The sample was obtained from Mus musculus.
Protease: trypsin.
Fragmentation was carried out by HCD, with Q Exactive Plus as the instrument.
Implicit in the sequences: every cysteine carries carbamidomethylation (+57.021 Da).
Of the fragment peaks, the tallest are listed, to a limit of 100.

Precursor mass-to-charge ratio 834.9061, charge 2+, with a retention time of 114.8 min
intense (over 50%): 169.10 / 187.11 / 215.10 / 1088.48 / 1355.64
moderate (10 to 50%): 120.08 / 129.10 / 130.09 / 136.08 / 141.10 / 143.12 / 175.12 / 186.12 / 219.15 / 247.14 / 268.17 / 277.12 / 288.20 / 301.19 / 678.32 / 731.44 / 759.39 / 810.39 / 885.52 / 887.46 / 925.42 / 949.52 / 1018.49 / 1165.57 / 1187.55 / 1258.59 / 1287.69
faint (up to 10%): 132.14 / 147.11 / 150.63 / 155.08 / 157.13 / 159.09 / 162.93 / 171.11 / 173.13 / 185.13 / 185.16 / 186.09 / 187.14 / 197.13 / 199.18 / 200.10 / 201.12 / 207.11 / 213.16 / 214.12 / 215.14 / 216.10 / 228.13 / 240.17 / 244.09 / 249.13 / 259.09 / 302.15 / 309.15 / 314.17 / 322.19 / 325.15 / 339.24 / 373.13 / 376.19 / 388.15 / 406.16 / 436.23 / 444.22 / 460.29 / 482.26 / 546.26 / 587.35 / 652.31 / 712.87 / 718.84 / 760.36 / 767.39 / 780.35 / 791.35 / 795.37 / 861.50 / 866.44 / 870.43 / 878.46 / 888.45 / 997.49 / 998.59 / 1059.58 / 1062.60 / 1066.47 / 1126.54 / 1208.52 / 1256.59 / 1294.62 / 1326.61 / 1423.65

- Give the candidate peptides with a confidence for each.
  DVVPAVYDCTLNFR
Reliability: 0.99
Could also be: n/a

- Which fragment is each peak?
  - F immonium, 120.08
- Y immonium, 136.08
- int PA-CO, 141.10
- int AV-CO, 143.12
- int PA, 169.10
- int AV, 171.11
- y1, 175.12
- a2, 187.11
- int TL-CO, 187.14
- int VP, 197.13
- b2, 215.10
- int TL, 215.14
- int LN, 228.13
- int VPA, 268.17
- b3, 314.17
- y2, 322.19
- y3, 436.23
- b5, 482.26
- int PAVYD, 546.26
- y11++, 678.32
- y6, 810.39
- y7, 925.42
- y8, 1088.48
- y9, 1187.55
- y10, 1258.59
- y11, 1355.64

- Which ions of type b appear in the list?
  b2, b3 and b5.

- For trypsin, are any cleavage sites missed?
  No, none.

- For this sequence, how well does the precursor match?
  Calc. m/z 834.9061, error -0.1 ppm.

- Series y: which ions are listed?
  y1, y2, y3, y6, y7, y8, y9, y10 and y11.